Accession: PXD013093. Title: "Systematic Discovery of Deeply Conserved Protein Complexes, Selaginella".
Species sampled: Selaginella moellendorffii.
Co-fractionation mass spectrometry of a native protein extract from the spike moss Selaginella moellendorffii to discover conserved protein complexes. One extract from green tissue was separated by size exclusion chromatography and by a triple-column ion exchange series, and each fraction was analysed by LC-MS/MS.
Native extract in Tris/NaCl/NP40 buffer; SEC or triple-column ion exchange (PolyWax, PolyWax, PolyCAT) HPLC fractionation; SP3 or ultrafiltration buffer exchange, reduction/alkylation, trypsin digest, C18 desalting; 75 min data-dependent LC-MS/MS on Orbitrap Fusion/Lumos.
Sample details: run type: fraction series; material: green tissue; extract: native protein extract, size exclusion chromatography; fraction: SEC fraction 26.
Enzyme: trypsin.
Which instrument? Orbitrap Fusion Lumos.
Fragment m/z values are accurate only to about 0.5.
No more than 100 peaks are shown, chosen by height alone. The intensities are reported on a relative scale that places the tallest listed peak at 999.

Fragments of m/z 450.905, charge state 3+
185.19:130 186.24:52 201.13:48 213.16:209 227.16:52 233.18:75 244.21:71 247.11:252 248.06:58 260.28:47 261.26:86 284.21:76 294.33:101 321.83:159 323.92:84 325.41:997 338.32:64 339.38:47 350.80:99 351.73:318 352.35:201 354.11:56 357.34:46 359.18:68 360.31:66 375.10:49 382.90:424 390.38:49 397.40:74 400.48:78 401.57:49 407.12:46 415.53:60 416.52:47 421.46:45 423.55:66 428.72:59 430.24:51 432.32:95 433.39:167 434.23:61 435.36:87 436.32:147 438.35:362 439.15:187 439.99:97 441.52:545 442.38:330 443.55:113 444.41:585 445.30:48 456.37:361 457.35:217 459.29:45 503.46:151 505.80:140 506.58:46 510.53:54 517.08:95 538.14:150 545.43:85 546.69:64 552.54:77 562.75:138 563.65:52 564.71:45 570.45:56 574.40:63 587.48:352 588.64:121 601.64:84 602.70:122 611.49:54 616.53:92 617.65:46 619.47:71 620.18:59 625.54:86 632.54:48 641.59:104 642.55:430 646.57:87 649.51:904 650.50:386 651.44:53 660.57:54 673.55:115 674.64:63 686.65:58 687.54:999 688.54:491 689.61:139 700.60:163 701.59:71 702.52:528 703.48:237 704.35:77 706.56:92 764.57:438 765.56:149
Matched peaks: 260.28 (y2), 649.51 (y5), 325.41 (y5²⁺), 764.57 (y6), 382.90 (y6²⁺), 244.21 (b2), 357.34 (b3), 456.37 (b4), 587.48 (b5), 294.33 (b5²⁺), 702.52 (b6), 351.73 (b6²⁺), 438.35 (b4-H2O), 588.64 (b5 13C), 650.50 (y5 13C), 703.48 (b6 13C), 765.56 (y6 13C)
Best hit: KDLVMDPEYLK (near certain)
Elemental formula: C61H99N13O19S
Calculated monoisotopic mass: 1349.6901 Da
Explained intensity: 37%
Precursor neutral mass: 1349.693 Da
Residues the ladder does not order: K1-D2, P7-Y9, L10-K11